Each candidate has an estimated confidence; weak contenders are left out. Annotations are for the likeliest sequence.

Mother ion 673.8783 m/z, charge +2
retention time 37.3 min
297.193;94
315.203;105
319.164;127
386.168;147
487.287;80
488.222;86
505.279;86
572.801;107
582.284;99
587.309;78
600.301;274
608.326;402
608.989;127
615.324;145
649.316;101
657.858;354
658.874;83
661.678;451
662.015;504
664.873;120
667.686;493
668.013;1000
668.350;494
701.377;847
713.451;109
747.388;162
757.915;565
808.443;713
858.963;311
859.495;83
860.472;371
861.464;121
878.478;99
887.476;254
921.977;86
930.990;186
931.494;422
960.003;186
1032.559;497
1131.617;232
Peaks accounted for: b(3)-H2O at 297.193, b(3) at 315.203, y(3) at 319.164, b(5) at 487.287, prec-H2O++ at 664.873, b(7) at 713.451, y(7) at 747.388, y(8) at 860.472, y(9) at 931.494, y(10) at 1032.559, y(11) at 1131.617
Sequences that fit:
1) SKVTALIESVDGK (high)
Mods: none; Molecular formula: C58H103N15O21; Precursor mass error: -2.4 ppm; Share of listed intensity explained: 21%; Bond coverage: 7 of 12; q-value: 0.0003; Taxon: Bos taurus; Measured neutral mass: 1345.742 Da

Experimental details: Sampled organism(s): Bos taurus. Recorded for this sample: material: feces; setting: rewilded free-ranging herd, forest and coastal foraging; extract: microbial cell protein, in-gel tryptic digest. For digestion, trypsin was used. Mass spectrometer used: timsTOF Pro.